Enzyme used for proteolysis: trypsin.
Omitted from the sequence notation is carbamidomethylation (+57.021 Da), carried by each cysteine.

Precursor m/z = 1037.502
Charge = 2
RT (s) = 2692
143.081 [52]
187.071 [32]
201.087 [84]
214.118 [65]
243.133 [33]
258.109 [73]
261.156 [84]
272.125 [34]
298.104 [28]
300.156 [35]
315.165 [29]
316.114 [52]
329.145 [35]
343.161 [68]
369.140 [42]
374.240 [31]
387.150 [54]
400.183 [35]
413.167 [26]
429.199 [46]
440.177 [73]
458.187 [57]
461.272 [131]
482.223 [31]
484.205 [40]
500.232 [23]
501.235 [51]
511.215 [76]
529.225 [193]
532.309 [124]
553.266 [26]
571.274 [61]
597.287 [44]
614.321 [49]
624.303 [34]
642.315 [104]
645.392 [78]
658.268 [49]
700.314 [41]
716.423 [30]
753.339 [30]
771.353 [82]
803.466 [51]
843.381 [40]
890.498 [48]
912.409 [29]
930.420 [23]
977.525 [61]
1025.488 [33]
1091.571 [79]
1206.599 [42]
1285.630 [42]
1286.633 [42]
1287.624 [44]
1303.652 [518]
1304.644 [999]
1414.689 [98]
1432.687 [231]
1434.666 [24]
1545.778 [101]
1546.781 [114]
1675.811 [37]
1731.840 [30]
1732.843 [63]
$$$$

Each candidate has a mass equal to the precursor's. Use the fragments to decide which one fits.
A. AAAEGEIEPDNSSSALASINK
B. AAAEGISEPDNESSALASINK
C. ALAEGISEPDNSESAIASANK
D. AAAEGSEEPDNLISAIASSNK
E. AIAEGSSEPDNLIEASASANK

A - AAAEGEIEPDNSSSALASINK. Matched fragment ions of the b and y series: 22 for A, 13 for B, 1 for C, 7 for D and 1 for E.

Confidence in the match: 99%
Ions assigned: 143.081 [b2], 187.071 [int. EG], 201.087 [int. AE], 214.118 [b3], 243.133 [int. EI], 258.109 [int. AEG], 261.156 [y2], 272.125 [int. AAE], 298.104 [int. EGE-H2O], 300.156 [int. GEI], 315.165 [a4], 316.114 [int. EGE], 329.145 [int. AAEG], 343.161 [b4], 374.240 [y3], 387.150 [int. AEGE], 400.183 [b5], 429.199 [int. EGEI], 461.272 [y4], 511.215 [b6-H2O], 529.225 [b6], 532.309 [y5], 624.303 [b7-H2O], 642.315 [b7], 645.392 [y6], 716.423 [y7], 753.339 [b8-H2O], 771.353 [b8], 803.466 [y8], 890.498 [y9], 977.525 [y10], 1091.571 [y11], 1206.599 [y12], 1285.630 [y13-H2O], 1286.633 [y13-NH3], 1303.652 [y13], 1414.689 [y14-H2O], 1432.687 [y14], 1545.778 [y15], 1546.781 [y15 isotope], 1731.840 [y17]